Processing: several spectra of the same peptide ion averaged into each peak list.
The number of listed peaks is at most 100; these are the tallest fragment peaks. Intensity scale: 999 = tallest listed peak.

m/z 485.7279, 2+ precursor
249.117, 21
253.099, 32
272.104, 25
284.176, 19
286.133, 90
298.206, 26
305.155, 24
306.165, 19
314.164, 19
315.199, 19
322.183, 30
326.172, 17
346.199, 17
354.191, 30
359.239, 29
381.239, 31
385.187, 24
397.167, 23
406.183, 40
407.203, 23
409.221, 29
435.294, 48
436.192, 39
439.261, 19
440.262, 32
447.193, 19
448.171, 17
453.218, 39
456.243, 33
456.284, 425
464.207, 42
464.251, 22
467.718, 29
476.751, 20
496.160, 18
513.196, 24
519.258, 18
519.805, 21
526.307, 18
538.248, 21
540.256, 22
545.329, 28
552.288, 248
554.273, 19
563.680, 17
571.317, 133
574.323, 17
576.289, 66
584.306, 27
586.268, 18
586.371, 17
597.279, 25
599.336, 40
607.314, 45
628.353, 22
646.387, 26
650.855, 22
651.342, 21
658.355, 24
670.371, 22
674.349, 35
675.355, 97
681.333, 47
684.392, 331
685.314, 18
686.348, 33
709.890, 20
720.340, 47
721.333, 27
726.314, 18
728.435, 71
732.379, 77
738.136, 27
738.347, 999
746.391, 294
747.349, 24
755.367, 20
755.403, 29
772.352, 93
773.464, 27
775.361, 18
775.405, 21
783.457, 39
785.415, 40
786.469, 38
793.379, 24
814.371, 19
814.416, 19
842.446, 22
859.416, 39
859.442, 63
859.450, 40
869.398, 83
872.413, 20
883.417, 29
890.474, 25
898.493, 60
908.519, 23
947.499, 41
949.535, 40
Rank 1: TMGEVMFR
Posterior probability: 0.99
Modifications: none
Formula: C41H67N11O12S2
Share of listed intensity explained: 32%
Bond coverage: 6 of 7
Order not shown by the fragments: F7-R8
Explained peaks:
y(2) 322.183
y(3) 453.218
y(4) 552.288
y(5) 681.333
y(6) 738.347
y(7) 869.398
y(2)-NH3 305.155
y(3)-NH3 436.192
y(6)-H2O 720.340
y(6)-NH3 721.333
b(3)-H2O 272.104
internal GEV 286.133

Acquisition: Material from Zea mays was analysed. Which fragmentation method? CID.